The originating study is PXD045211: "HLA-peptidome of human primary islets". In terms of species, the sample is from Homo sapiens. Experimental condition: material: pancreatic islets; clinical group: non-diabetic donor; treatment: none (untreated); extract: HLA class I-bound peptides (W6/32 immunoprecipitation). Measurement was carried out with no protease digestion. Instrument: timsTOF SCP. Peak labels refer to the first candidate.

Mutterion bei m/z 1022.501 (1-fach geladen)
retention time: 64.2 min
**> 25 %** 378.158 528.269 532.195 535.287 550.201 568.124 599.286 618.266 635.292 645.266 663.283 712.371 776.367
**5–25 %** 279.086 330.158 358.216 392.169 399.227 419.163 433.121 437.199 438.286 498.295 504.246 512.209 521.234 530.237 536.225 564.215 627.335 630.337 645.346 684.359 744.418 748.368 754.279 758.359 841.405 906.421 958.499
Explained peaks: 645.35 -> y6, 744.42 -> y7, 279.09 -> b2, 378.16 -> b3, 550.20 -> b5, 663.28 -> b6, 776.37 -> b7, 627.34 -> y6-18, 532.20 -> b5-18, 599.29 -> b6-64, 645.27 -> b6-18, 712.37 -> b7-64, 758.36 -> b7-18, 841.41 -> b8-64, 635.29 -> a6, 748.37 -> a7, 958.50 -> precursor-64, 399.23 -> int. GDLL
Call: M[Oxidation]MVGDLLEV
Probability: 0.65
Not ruled out: MM[Oxidation]VGDLLEV, probability 0.30
The peaks do not settle the modification site.
Precursor neutral mass: 1021.494 Da